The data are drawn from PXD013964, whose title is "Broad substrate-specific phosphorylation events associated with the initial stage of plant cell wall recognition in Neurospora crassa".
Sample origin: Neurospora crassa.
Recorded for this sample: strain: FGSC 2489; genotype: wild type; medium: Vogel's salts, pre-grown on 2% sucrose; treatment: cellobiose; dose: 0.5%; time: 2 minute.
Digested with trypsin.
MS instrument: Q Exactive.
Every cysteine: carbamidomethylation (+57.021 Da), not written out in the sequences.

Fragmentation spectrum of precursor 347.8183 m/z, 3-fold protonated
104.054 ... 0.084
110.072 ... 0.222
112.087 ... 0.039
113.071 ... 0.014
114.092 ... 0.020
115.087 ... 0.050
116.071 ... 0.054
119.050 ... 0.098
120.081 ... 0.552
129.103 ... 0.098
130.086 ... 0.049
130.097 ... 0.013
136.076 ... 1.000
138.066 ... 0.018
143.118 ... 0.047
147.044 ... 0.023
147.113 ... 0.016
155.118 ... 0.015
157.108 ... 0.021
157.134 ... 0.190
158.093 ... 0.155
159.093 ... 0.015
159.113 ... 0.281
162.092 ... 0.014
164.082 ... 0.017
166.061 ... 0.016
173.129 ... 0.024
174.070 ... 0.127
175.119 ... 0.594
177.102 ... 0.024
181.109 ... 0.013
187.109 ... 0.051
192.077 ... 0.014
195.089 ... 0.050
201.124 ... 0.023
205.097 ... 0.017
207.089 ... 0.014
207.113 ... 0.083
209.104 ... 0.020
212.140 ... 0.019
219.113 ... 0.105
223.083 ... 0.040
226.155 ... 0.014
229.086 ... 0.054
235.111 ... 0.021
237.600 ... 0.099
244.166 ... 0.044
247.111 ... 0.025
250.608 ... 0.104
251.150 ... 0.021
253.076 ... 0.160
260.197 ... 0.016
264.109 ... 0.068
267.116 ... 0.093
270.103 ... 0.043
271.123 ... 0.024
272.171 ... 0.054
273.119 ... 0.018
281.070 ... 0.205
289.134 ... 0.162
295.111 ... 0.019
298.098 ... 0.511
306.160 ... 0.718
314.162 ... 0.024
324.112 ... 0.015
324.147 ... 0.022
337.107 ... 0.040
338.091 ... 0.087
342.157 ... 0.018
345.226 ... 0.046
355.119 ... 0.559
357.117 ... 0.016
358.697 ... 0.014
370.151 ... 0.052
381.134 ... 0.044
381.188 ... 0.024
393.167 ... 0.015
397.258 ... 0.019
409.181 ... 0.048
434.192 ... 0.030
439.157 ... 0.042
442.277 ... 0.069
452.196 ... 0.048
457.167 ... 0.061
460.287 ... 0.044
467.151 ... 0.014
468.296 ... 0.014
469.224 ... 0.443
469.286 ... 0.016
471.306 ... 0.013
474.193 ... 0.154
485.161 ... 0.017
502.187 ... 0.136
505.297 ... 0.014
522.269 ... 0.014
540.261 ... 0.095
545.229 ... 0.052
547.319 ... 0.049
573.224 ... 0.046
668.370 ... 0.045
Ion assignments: [(175.119, "y1"), (306.160, "y2"), (469.224, "y3"), (540.261, "y4"), (298.098, "b2"), (355.119, "b3"), (502.187, "b4"), (573.224, "b5"), (157.108, "y1-H2O"), (158.093, "y1-NH3"), (289.134, "y2-NH3"), (452.196, "y3-NH3"), (337.107, "b3-H2O"), (270.103, "a2"), (474.193, "a4"), (545.229, "a5"), (177.102, "int GF-CO"), (195.089, "int HG"), (205.097, "int GF"), (219.113, "int FA"), (267.116, "int YM-CO"), (295.111, "int YM"), (342.157, "int HGF"), (104.054, "Imm-M"), (110.072, "Imm-H"), (112.087, "Imm-R-NH3"), (120.081, "Imm-F"), (136.076, "Imm-Y")]
Ranked matches:
  CHGFAYMR (prob. 99%)
Modifications: only the fixed ones | Calculated mass: 1040.4320 Da | Error: +1.0 ppm | Matched intensity: 65% | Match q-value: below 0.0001 | Species: Neurospora crassa | Precursor neutral mass: 1040.433 Da